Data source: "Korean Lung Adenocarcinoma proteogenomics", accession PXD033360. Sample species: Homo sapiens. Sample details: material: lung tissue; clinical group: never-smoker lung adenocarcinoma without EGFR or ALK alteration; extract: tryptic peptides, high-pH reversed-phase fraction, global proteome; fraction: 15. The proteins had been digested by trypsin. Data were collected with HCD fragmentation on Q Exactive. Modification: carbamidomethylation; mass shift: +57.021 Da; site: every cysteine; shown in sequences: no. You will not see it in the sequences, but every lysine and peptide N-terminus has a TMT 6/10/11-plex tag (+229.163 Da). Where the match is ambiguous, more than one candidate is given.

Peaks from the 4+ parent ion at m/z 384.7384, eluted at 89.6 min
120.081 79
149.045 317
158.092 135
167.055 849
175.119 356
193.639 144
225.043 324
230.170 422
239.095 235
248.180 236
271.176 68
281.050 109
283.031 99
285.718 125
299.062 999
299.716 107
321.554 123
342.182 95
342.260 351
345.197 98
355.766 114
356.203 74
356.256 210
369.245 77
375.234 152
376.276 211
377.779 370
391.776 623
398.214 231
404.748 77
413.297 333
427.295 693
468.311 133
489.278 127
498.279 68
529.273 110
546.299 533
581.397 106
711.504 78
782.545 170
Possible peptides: {"RVLIAAHGNSLR": 0.99}
Modified residues: only the fixed ones | Monoisotopic mass: 1534.9259 Da | Explained intensity: 44% | Bonds covered: 9 of 11 | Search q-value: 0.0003
Peak annotations:
ion	m/z
y(1)-NH3	158.092
y(1)	175.119
b(1)^2	193.639
tag ion	230.170
y(2)-NH3	271.176
b(3)^2	299.716
y(6)^2	342.182
b(4)^2	356.256
y(3)	375.234
b(5)^2	391.776
b(6)^2	427.295
b(2)-NH3	468.311
y(4)	489.278
y(5)-NH3	529.273
y(5)	546.299
b(3)-NH3	581.397
b(4)	711.504
b(5)	782.545